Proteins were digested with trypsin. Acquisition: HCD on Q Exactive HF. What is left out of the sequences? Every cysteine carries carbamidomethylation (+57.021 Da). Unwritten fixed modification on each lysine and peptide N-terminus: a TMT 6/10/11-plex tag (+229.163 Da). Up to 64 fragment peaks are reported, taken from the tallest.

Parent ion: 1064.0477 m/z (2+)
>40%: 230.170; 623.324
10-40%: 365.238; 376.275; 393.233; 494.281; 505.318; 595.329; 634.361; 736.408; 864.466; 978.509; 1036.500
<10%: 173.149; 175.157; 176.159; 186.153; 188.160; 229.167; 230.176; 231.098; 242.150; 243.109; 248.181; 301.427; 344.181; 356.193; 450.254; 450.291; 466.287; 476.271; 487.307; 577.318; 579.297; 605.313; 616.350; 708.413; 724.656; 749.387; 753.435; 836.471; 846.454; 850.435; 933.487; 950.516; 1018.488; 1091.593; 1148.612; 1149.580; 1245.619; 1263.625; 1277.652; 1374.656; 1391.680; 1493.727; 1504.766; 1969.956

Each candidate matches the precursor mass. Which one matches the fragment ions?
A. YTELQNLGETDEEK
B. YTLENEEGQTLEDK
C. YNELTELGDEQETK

The answer is A. The b and y ion matches total 20 for A, 8 for B and 7 for C.

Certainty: 99%
Annotation: cleaved tag = 230.17; internal-TE = 231.10; internal-LQ = 242.15; internal-QN = 243.11; internal-TEL = 344.18; internal-LQN = 356.19; a1 = 365.24; y1 = 376.28; b1 = 393.23; a2 = 466.29; b2-H2O = 476.27; y2-H2O = 487.31; b2 = 494.28; y2 = 505.32; a3 = 595.33; b3-H2O = 605.31; y3-H2O = 616.35; b3 = 623.32; y3 = 634.36; a4 = 708.41; b4 = 736.41; y4 = 749.39; a5 = 836.47; b5-H2O = 846.45; y5 = 850.44; b5 = 864.47; a6 = 950.52; b6 = 978.51; y7-H2O = 1018.49; y7 = 1036.50; b7 = 1091.59; b8 = 1148.61; y8 = 1149.58; y9-H2O = 1245.62; y9 = 1263.63; b9 = 1277.65; y10-NH3 = 1374.66; y10 = 1391.68; b11 = 1493.73; y11 = 1504.77